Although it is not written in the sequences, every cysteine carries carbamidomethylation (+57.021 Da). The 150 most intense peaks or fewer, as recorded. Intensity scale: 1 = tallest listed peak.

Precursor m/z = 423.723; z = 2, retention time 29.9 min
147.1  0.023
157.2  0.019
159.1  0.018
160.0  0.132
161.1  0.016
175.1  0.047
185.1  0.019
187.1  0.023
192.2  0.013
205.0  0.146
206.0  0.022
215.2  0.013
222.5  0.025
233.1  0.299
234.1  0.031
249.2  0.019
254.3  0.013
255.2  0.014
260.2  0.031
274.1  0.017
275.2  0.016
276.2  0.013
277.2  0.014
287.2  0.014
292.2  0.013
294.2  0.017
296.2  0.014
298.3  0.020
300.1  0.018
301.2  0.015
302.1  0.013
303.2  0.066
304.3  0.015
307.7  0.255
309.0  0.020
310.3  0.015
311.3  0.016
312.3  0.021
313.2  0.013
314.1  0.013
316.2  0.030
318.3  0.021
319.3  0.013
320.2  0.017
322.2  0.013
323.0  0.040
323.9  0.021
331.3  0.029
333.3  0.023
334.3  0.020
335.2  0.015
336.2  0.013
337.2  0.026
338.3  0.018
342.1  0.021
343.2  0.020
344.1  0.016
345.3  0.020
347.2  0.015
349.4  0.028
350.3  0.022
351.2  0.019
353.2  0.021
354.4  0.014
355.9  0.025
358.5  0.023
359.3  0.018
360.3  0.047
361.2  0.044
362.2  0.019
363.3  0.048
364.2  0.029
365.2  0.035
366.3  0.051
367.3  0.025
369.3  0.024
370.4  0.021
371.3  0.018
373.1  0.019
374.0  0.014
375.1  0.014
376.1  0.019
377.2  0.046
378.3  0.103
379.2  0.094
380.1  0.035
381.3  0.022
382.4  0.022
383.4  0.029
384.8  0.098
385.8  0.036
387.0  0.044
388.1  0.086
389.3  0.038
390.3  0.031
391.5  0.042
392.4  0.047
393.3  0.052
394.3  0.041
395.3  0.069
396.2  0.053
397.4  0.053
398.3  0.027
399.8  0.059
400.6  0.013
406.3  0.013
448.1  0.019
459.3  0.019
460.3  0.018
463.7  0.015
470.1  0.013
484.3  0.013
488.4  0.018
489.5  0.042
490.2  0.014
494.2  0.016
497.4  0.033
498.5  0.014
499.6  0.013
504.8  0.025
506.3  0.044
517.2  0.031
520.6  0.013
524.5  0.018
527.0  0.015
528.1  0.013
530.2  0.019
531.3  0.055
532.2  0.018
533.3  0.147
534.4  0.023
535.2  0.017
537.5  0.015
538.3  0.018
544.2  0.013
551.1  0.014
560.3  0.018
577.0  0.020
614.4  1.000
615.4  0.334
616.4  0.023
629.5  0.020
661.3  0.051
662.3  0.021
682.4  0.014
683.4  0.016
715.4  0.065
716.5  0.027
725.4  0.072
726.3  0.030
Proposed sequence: MTPELQK - strong
Modifications: none; Molecular formula: C36H63N9O12S; Theoretical neutral mass: 845.4317 Da; Explained intensity: 37%; Cleavages seen: 5 of 6; Residues the ladder does not order: L5-Q6
Fragment ions: 147.1 y1+; 205.0 a2+; 233.1 b2+; 307.7 y5++; 388.1 y3+; 517.2 y4+; 614.4 y5+; 615.4 y5+ M+1; 715.4 y6+; 716.5 y6+ M+1

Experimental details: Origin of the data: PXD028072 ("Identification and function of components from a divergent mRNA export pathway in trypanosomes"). The biological source of the sample is Trypanosoma cruzi Dm28c. Experimental condition: strain: Dm28c; genotype: wild type. The proteins underwent trypsin digestion. Acquired on LTQ Orbitrap XL ETD. Fragment tolerance: 0.5 m/z.